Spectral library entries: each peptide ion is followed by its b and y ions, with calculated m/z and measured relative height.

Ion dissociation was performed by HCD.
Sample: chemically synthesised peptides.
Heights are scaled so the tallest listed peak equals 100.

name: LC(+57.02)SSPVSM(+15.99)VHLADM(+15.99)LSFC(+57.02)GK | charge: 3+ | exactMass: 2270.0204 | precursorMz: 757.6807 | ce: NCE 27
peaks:
147.113  4 "y1"
204.134  3 "y2"
274.122  39 "b2"
361.154  7 "b3"
364.165  6 "y3"
448.186  5 "b4"
598.265  5 "y5"
647.800  2 "y11^2"
770.852  3 "y13^2"
814.367  13 "y14^2"
858.385  4 "y7"
863.902  4 "y15^2"
912.428  69 "y16^2"
955.944  31 "y17^2"
973.412  5 "y8"
999.460  100 "y18^2"
1044.449  7 "y9"
1079.475  9 "y19^2"
1157.533  6 "y10"
1294.592  7 "y11"

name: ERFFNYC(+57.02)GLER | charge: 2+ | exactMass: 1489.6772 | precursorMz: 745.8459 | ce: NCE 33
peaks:
175.119  100 "y1"
286.151  18 "b2"
304.162  7 "y2"
429.201  5 "b6^2"
433.219  5 "b3"
474.267  20 "y4"
634.298  25 "y5"
681.325  99 "y10^2"
694.331  14 "b5"
797.361  26 "y6"
857.394  11 "b6"
911.404  34 "y7"
1017.425  11 "b7"
1058.472  33 "y8"
1074.446  27 "b8"
1187.530  17 "b9"
1205.541  53 "y9"
1316.573  36 "b10"

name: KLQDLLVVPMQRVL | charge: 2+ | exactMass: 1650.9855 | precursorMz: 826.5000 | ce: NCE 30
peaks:
242.186  7 "b2"
370.245  11 "b3"
387.271  4 "y3"
471.284  5 "y8^2"
485.272  19 "b4"
515.330  3 "y4"
569.339  4 "b10^2"
598.356  16 "b5"
646.370  2 "y5"
705.911  1 "y12^2"
711.440  25 "b6"
743.423  100 "y6"
760.953  8 "b13^2"
810.508  26 "b7"
842.492  56 "y7"
909.577  29 "b8"
941.560  52 "y8"
1054.644  36 "y9"
1167.728  16 "y10"
1282.755  13 "y11"
1410.814  7 "y12"

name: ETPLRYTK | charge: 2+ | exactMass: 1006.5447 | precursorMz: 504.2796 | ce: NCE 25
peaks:
147.113  7 "y1"
231.098  15 "b2"
248.160  2 "y2"
389.235  100 "y6^2"
411.224  2 "y3"
439.758  16 "y7^2"
567.325  4 "y4"
680.409  2 "y5"
777.462  56 "y6"
861.446  7 "b7"